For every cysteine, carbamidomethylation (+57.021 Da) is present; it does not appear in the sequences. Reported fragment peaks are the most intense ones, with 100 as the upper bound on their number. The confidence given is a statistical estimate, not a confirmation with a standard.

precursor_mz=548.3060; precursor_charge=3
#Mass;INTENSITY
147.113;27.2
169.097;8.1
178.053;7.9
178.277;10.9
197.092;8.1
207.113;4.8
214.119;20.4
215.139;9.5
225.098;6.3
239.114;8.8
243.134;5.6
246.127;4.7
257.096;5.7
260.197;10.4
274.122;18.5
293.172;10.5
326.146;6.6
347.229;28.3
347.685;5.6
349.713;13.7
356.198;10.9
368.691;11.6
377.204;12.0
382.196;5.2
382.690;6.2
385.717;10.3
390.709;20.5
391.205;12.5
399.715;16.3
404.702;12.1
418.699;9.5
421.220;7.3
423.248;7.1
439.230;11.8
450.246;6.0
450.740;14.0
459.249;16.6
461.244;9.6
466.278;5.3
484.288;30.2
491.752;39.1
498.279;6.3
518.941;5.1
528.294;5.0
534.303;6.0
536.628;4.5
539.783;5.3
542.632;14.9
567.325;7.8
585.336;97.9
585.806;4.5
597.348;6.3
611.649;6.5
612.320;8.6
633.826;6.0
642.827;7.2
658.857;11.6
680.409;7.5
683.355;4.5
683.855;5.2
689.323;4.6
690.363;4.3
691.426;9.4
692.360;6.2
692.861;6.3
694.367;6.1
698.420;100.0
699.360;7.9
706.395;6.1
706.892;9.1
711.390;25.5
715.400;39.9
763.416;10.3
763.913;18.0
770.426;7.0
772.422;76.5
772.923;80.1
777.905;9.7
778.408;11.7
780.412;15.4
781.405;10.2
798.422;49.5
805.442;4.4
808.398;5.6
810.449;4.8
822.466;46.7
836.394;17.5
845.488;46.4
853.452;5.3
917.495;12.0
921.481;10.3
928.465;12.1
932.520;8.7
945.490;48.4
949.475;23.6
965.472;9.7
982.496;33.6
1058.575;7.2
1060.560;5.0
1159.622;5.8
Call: VNLRNNSFITHSLK - almost certain
Explained intensity: 67% | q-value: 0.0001 | Protein match: Centrosomal protein of 192 kDa (CEP192, Q8TEP8) | Protein positions: 2461-2474 | Precursor neutral mass: 1641.896 Da | Residues the ladder does not order: R4-N5
Fragment matches:
y1 147.113
b2-NH3 197.092
b2 214.119
IT internal 215.139
HS internal 225.098
TH internal 239.114
y2 260.197
y5 2+ 293.172
THS internal 326.146
y3 347.229
b6-NH3 2+ 347.685
y6 2+ 349.713
b6 2+ 356.198
b7-H2O 2+ 390.709
b7-NH3 2+ 391.205
b7 2+ 399.715
y7 2+ 423.248
ITHS internal 439.230
b4-NH3 466.278
y4 484.288
NLRN internal 498.279
precursor-NH3 3+ 542.632
y5-H2O 567.325
y5 585.336
b5 597.348
y11 2+ 658.857
y6-H2O 680.409
b12-H2O 2+ 683.355
b12-H2O 2+ isotope 683.855
b12 2+ 692.360
b12 2+ isotope 692.861
b6-NH3 694.367
y6 698.420
y12-H2O 2+ 706.395
y12-NH3 2+ 706.892
b6 711.390
y12 2+ 715.400
y13-H2O 2+ 763.416
y13-NH3 2+ 763.913
a7 770.426
y13 2+ 772.422
y13 2+ isotope 772.923
b7-H2O 780.412
b7 798.422
y7 845.488
a8 917.495
b8-NH3 928.465
y8 932.520
b8 945.490
b9 1058.575
b10 1159.622

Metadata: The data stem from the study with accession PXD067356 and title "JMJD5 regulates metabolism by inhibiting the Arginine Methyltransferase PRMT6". The study's record names Homo sapiens and Mus musculus. Sample conditions: genotype: JMJD5 wild type. The peptides result from digestion with trypsin. How were the spectra acquired? On Orbitrap Fusion Lumos, using HCD.